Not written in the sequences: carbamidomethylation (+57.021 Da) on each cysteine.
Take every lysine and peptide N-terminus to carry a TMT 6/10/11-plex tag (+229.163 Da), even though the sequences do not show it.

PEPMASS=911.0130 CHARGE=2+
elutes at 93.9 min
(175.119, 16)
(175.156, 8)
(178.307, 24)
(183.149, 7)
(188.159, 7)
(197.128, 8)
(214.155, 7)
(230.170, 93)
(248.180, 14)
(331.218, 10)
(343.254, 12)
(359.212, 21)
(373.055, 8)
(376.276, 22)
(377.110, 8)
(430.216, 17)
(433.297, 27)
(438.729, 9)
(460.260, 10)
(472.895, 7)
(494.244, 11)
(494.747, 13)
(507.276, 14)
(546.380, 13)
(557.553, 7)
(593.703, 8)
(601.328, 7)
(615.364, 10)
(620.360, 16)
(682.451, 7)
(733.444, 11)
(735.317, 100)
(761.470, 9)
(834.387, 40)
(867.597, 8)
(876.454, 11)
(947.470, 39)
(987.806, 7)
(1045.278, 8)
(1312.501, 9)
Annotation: 376.276 [y1 +K] | 433.297 [y2 +G] | 546.380 [y3 +L] | 761.470 [y5 +NT] | 359.212 [b1 +E] | 460.260 [b2 +T] | 735.317 [b4 +CD] | 834.387 [b5 +V] | 947.470 [b6 +I] | 331.218 [a1] | 377.110 [internal TCD] | 230.170 [tag ion]
What it could be:
  ETCDVIINTLGK (near certain, 99%)
Modified residues: only the fixed ones; Calculated monoisotopic mass: 1820.0119 Da; Precursor error: -0.3 ppm; Explained intensity: 58%; Bonds covered: 9 of 11; Precursor neutral mass: 1820.011 Da; Residues whose order the peaks leave open: C3-D4, N8-T9

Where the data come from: Taxon: Mus musculus. Conditions of this sample: material: jejunal tissue. The proteins had been digested by trypsin. Mass spectrometer Orbitrap Fusion Lumos, fragmentation HCD.